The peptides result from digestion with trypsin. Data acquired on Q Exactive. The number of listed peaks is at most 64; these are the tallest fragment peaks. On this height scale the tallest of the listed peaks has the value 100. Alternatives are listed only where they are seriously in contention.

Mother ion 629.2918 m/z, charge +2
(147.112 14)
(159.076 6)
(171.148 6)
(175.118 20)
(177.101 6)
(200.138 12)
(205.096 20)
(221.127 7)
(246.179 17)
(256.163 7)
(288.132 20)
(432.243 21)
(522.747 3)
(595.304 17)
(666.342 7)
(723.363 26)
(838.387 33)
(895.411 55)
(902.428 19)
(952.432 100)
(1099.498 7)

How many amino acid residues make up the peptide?
13 residues in total.

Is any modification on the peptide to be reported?
The answer is no.

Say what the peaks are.
y10 (952.432); y9 (895.411); y8 (838.387); y7 (723.363); y4 (432.243); internal-FG (205.096); b3-H2O (288.132); y5 (595.304); y2 (246.179); y1 (147.112); y11 (1099.498); y6 (666.342); b2 (159.076); internal-FG-CO (177.101)

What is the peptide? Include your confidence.
GTFGGDGAYGEVK
Chance of being right: 99%
Close rivals: none

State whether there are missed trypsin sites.
Zero missed sites.

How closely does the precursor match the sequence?
Taking 629.2909 as the calculated m/z, the error equals +1.4 ppm.